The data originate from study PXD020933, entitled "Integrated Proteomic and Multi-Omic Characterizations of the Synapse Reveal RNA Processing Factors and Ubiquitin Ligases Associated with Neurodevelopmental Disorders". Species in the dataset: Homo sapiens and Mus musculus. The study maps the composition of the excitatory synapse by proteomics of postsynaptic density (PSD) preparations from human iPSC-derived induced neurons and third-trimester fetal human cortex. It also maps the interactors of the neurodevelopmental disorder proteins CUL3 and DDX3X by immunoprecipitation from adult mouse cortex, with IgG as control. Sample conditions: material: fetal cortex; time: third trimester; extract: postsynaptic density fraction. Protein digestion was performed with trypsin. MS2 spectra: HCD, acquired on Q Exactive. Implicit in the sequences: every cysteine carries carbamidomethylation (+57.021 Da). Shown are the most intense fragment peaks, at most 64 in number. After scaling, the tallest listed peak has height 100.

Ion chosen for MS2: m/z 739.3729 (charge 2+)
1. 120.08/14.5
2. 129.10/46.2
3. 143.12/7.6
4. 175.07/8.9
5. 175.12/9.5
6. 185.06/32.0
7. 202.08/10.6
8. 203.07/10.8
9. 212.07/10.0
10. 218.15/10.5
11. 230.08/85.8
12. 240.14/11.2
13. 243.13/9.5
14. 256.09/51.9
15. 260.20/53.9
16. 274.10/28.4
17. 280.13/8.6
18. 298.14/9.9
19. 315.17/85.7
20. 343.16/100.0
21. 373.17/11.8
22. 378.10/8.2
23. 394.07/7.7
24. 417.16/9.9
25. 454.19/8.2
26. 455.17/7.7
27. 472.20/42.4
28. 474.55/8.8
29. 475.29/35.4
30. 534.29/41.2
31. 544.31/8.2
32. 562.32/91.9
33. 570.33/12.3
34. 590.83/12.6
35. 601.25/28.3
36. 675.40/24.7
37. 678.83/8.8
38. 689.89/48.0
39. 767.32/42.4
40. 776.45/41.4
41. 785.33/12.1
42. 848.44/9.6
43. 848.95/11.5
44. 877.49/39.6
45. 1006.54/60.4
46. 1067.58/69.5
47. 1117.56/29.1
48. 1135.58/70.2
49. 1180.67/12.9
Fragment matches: 260.20 -> y2 +KI, 475.29 -> y4 +SQ, 562.32 -> y5 +S, 675.40 -> y6 +I, 776.45 -> y7 +T, 877.49 -> y8 +T, 1006.54 -> y9 +E, 1135.58 -> y10 +E, 230.08 -> b2 +(fo)-SN, 343.16 -> b3 +I, 472.20 -> b4 +E, 601.25 -> b5 +E, 544.31 -> y5-H2O, 1117.56 -> y10-H2O, 212.07 -> b2-H2O, 454.19 -> b4-H2O, 455.17 -> b4-NH3, 785.33 -> b7-H2O, 202.08 -> a2, 315.17 -> a3, 175.07 -> int SS, 243.13 -> int IE
First choice: (fo)-SNIEETTISSQKI (medium, 80%); or S(fo)NIEETTISSQKI (very low, 10%)
These differ only in where the modification sits.
Species: Homo sapiens | Measured neutral mass: 1476.731 Da